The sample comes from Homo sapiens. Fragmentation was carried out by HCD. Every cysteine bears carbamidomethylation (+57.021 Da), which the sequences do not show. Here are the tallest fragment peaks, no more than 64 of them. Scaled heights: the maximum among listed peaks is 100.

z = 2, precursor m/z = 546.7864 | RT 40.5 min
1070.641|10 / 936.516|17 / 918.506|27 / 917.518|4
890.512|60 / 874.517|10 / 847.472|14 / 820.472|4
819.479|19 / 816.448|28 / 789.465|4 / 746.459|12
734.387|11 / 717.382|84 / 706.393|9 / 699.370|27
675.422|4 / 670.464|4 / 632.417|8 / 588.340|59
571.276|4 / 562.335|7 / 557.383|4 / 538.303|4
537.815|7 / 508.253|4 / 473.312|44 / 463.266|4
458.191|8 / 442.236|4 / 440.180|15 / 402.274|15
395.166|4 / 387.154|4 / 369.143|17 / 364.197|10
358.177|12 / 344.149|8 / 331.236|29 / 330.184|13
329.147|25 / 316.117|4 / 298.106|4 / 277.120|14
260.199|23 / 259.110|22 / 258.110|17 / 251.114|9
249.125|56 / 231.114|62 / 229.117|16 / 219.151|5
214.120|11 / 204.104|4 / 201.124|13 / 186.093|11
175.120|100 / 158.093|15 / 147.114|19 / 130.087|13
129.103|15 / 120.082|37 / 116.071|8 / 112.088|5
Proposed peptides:
* EFVEDAAALK (0.99)
Mods: none; Formula: C49H77N11O17; Monoisotopic mass: 1091.5499 Da; Error: +7.6 ppm; Matched intensity: 50%; Protein's organism: Homo sapiens; Measured neutral mass: 1091.558 Da
Ions assigned:
ion	m/z
y1	147.114
y2	260.199
y3	331.236
y4	402.274
y5	473.312
y6	588.340
y7	717.382
y8	816.448
b2	277.120
y1-H2O	129.103
y1-NH3	130.087
y7-H2O	699.370
b2-H2O	259.110
b3-H2O	358.177
a2	249.125
int AAA	214.120
int DAA	258.110
int EDA-H2O	298.106
int EDA	316.117
int DAAA	329.147
int VED	344.149
int EDAA	387.154
imm. F	120.082